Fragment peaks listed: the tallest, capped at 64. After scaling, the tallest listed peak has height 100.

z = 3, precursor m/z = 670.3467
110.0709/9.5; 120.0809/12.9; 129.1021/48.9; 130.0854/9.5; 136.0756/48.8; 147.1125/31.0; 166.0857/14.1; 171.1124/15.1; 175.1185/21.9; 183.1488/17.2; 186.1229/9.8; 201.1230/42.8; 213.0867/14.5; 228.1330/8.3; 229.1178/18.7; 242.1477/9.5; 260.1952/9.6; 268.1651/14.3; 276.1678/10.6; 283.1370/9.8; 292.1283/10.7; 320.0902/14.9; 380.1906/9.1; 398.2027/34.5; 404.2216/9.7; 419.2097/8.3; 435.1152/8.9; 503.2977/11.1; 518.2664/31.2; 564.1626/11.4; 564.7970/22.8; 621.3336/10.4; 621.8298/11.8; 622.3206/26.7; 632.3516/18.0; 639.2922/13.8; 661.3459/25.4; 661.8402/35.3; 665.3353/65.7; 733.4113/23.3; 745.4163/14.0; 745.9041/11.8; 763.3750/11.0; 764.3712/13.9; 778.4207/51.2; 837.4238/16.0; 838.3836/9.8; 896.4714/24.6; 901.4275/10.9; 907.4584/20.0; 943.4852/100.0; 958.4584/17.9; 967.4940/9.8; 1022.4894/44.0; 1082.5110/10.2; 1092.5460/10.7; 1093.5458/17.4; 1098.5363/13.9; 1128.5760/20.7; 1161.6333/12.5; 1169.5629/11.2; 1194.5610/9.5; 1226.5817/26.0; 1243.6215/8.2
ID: DLYQTAGVAETVNLHHIK
Assignment confidence: 90%
Lower-ranked matches: none
PTMs: none; Chemical formula: C89H141N25O28; Theoretical neutral mass: 2008.0378 Da; Intensity explained: 18%; Bonds covered: 4 of 17; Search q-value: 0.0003; Measured neutral mass: 2008.018 Da; Residues whose order the peaks leave open: D1-L2, Y3-V8, A9-H16
Peak assignments:
m/z 147.1125: y1
m/z 260.1952: y2
m/z 1161.6333: y10
m/z 229.1178: b2
m/z 129.1021: y1-18
m/z 130.0854: y1-17
m/z 201.1230: a2
m/z 110.0709: imm H
m/z 136.0756: imm Y
Looks chimeric with: DGM[+15.9949]DELFNQTR (2+, m/z 671.29): y1 175.1185, y2 276.1678, b3 320.0902, y3 404.2216, b4 435.1152, y4 518.2664, b5 564.1626, y5 665.3353, y6 778.4207, y7 907.4584, y8 1022.4894

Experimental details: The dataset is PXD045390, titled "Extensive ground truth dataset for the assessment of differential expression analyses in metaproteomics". Enzyme: trypsin. MS/MS on Orbitrap Exploris 480, fragmentation by HCD.